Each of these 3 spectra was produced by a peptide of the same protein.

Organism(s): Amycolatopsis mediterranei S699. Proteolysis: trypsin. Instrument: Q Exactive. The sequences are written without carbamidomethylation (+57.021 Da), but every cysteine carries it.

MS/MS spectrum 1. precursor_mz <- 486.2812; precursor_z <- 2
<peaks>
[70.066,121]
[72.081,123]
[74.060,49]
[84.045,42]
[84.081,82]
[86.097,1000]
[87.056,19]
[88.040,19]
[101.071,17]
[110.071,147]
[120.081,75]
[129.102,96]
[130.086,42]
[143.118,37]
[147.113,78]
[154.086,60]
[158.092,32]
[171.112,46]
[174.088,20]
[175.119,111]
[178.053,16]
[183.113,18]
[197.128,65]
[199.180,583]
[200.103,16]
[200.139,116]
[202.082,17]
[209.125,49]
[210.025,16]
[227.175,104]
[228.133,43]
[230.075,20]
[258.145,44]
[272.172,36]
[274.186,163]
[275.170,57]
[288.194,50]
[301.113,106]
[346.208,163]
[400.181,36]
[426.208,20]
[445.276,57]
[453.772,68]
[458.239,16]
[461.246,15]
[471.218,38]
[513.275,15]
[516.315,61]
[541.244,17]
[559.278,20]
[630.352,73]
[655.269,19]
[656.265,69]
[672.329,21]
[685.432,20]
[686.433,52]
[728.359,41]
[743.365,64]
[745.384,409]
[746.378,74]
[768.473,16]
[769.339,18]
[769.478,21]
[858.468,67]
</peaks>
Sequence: LIDNAVAQK (confidence 0.99)
Peak identities:
m/z 147.113: y1 +K
m/z 275.170: y2 +Q
m/z 346.208: y3 +A
m/z 445.276: y4 +V
m/z 516.315: y5 +A
m/z 630.352: y6 +N
m/z 745.384: y7 +D
m/z 858.468: y8 +I
m/z 227.175: b2 +LI
m/z 129.102: y1-H2O
m/z 130.086: y1-NH3
m/z 258.145: y2-NH3
m/z 728.359: y7-NH3
m/z 199.180: a2
m/z 143.118: AV-CO internal
m/z 171.112: AV internal
m/z 200.103: AQ internal
m/z 202.082: DN-CO internal
m/z 230.075: DN internal
m/z 301.113: DNA internal
m/z 400.181: DNAV internal
m/z 72.081: immonium V
m/z 84.045: immonium Q-NH3
m/z 84.081: immonium K-NH3
m/z 86.097: immonium L/I
m/z 87.056: immonium N
m/z 88.040: immonium D
m/z 101.071: immonium Q

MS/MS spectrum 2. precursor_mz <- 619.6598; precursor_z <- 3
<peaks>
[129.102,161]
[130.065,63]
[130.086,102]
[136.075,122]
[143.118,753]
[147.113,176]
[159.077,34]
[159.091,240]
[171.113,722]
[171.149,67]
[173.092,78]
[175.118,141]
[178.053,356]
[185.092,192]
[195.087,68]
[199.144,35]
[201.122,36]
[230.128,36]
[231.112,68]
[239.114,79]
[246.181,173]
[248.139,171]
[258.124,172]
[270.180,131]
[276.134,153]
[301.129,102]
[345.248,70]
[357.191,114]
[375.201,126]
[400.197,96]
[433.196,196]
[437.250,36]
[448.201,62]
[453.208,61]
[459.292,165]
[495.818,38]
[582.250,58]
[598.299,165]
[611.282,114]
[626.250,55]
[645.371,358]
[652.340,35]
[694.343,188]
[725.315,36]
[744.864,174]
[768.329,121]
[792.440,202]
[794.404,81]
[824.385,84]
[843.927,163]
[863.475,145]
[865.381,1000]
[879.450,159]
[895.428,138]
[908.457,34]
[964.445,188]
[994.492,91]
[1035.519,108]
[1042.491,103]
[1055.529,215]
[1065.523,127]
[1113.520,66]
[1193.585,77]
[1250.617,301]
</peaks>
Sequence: VAVVTHGSAGDAFWNVVK (confidence 0.99)
Peak identities:
m/z 147.113: y1 +K
m/z 246.181: y2 +V
m/z 345.248: y3 +V
m/z 459.292: y4 +N
m/z 645.371: y5 +W
m/z 792.440: y6 +F
m/z 863.475: y7 +A
m/z 1035.519: y9 +GD
m/z 1193.585: y11 +SA
m/z 1250.617: y12 +G
m/z 694.343: y13^2+ +H
m/z 744.864: y14^2+ +T
m/z 794.404: y15^2+ +V
m/z 843.927: y16^2+ +V
m/z 879.450: y17^2+ +A
m/z 171.113: b2 +VA
m/z 270.180: b3 +V
m/z 994.492: b11
m/z 1065.523: b12 +A
m/z 129.102: y1-H2O
m/z 130.086: y1-NH3
m/z 143.118: a2
m/z 159.077: SA internal
m/z 171.149: VV-CO internal
m/z 195.087: HG internal
m/z 199.144: VV internal
m/z 201.122: VT internal
m/z 239.114: TH internal
m/z 301.129: WN internal
m/z 400.197: WNV internal
m/z 437.250: VVTH internal
m/z 159.091: immonium W
Further peaks fit a co-eluting peptide: QFVPWEYDR [z=2] - y1 175.118, b2 276.134, b3 375.201, y3 453.208, y4 582.250, y5 768.329, y6 865.381, y7 964.445

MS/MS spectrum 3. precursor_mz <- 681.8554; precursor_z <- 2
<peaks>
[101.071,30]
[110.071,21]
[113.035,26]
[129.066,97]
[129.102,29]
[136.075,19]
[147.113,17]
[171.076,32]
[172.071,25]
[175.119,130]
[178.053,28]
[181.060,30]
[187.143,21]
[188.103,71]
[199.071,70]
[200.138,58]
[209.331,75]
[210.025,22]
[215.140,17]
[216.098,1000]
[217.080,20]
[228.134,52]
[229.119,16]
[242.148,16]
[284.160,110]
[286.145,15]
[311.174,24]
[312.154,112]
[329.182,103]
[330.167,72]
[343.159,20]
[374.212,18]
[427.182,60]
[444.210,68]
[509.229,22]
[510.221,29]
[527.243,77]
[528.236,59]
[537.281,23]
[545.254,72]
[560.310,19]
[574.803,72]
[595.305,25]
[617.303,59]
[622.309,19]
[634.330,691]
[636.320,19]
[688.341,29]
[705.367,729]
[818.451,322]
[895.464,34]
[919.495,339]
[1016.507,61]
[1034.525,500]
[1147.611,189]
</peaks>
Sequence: TNIDTIAPYAQR (confidence 0.99)
Peak identities:
m/z 175.119: y1 +R
m/z 374.212: y3 +AQ
m/z 537.281: y4 +Y
m/z 634.330: y5 +P
m/z 705.367: y6 +A
m/z 818.451: y7 +I
m/z 919.495: y8 +T
m/z 1034.525: y9 +D
m/z 1147.611: y10 +I
m/z 216.098: b2 +TN
m/z 329.182: b3 +I
m/z 444.210: b4 +D
m/z 545.254: b5 +T
m/z 617.303: y5-NH3
m/z 688.341: y6-NH3
m/z 1016.507: y9-H2O
m/z 199.071: b2-NH3
m/z 311.174: b3-H2O
m/z 312.154: b3-NH3
m/z 427.182: b4-NH3
m/z 527.243: b5-H2O
m/z 528.236: b5-NH3
m/z 188.103: a2
m/z 187.143: TI-CO internal
m/z 200.138: NI-CO internal
m/z 215.140: TI internal
m/z 217.080: DT internal
m/z 228.134: NI internal
m/z 229.119: ID internal
m/z 330.167: IDT internal
m/z 343.159: NID internal
m/z 101.071: immonium Q
m/z 136.075: immonium Y

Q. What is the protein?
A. Sugar ABC transporter periplasmic protein (RAM_09575, A0A9R0NTQ2).

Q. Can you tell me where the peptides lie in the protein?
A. VAVVTHGSAGDAFWNVVK (52-69), LIDNAVAQK (97-105), TNIDTIAPYAQR (318-329).

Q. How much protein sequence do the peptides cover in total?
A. A total of 39 of 332 residues (12%).